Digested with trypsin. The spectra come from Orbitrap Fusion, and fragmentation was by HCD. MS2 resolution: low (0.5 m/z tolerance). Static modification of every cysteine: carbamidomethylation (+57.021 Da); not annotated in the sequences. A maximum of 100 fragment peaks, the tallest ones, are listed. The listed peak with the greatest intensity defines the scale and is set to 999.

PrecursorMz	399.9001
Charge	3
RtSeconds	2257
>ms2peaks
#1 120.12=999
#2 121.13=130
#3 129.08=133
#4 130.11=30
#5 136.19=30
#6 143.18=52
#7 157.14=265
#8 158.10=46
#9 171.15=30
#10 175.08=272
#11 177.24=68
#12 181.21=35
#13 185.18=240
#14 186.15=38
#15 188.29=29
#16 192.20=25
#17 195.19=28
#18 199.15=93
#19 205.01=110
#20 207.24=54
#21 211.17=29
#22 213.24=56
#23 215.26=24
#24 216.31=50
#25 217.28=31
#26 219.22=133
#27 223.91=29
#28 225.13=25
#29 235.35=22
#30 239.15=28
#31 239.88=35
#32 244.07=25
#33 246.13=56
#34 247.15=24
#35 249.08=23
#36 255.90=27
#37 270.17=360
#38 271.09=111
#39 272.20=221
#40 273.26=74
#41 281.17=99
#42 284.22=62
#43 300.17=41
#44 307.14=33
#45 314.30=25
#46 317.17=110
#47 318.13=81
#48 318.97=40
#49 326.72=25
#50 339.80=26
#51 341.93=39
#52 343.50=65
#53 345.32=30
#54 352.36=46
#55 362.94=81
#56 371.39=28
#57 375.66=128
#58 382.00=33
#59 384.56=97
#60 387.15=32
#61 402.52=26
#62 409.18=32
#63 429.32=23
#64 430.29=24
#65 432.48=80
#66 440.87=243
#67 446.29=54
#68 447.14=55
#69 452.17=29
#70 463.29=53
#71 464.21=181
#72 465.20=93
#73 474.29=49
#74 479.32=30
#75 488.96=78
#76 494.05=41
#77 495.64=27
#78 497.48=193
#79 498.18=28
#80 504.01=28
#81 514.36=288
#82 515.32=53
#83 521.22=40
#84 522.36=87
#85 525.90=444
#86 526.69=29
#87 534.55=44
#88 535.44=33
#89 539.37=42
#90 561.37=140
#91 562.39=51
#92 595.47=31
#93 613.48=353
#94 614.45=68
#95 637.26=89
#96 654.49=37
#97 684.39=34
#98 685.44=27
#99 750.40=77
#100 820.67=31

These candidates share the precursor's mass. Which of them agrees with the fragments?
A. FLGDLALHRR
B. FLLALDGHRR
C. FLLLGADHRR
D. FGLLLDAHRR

(D)

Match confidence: firm, 99%
Fragment matches: 120.12 immonium F, 157.14 y1-H2O+, 175.08 y1+, 205.01 b2+, 270.17 y4++, 384.56 y6++, 440.87 y7++, 497.48 y8++, 522.36 y4-NH3+, 525.90 y9++, 539.37 y4+